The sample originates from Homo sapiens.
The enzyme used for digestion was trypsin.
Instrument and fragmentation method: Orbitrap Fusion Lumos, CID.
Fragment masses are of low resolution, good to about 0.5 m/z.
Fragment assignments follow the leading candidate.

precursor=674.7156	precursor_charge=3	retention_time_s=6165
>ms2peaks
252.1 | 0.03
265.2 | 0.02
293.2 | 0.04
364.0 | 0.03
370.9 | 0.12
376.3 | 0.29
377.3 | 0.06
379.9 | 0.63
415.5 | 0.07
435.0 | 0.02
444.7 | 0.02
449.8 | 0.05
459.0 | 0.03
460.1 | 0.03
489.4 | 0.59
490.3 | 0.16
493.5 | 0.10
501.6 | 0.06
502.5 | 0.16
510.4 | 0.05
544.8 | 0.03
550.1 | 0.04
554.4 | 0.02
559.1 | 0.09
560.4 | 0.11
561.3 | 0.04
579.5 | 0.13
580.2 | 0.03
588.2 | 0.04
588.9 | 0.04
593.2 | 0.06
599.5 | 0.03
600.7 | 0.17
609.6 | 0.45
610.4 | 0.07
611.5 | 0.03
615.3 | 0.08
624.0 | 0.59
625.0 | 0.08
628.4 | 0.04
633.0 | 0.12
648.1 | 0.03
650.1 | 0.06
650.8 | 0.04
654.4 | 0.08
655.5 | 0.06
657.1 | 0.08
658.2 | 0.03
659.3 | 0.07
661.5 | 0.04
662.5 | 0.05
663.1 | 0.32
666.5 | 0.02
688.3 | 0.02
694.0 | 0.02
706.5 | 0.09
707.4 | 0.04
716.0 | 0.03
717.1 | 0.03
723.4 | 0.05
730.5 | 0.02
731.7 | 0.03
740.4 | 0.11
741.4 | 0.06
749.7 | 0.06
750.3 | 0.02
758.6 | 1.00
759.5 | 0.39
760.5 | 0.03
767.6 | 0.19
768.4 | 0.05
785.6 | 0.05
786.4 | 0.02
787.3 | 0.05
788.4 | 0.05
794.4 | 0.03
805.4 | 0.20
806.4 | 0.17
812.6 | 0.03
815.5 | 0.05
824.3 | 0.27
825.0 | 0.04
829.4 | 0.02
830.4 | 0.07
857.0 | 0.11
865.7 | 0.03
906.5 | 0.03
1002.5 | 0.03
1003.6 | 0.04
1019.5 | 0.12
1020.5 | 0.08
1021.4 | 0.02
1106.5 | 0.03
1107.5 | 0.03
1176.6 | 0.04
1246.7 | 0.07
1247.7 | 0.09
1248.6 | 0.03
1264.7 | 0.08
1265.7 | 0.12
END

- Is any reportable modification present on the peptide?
  Yes, namely a TMT 6/10/11-plex tag on K18.

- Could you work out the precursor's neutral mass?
  Mass (neutral) 2021.125 Da, computed as (m/z − 1.00728) × 3.

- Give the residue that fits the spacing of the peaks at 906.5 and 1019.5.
  Here the gap is 113.0, a match for leucine or isoleucine (L/I) with its residue mass of 113.1.

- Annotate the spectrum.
  293.2 is b2, 376.3 is y1, 377.3 is y1 iso1, 379.9 is y5 2+, 489.4 is y2, 490.3 is y2 iso1, 502.5 is y8 2+, 559.1 is y9 2+, 560.4 is y3, 561.3 is y3 iso1, 593.2 is b6, 609.6 is y10 2+, 624.0 is b13-H2O 2+, 633.0 is b13 2+, 661.5 is y4, 688.3 is b7-H2O, 706.5 is b7 or y12-H2O 2+, 740.4 is y5-H2O, 741.4 is y5-H2O iso1, 758.6 is y5, 759.5 is y5 iso1, 767.6 is b16 2+, 805.4 is b8, 824.3 is b17 2+, 857.0 is y16-NH3 2+ or y16-H2O 2+, 906.5 is b9, 1003.6 is y8, 1019.5 is b10, 1020.5 is b10 iso1, 1106.5 is b11, 1246.7 is b13-H2O, 1264.7 is b13

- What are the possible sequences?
  YEAAGTLVTLSSAPTAIK[TMT6plex]
Match confidence: 99%

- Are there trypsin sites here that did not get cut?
  The peptide contains none.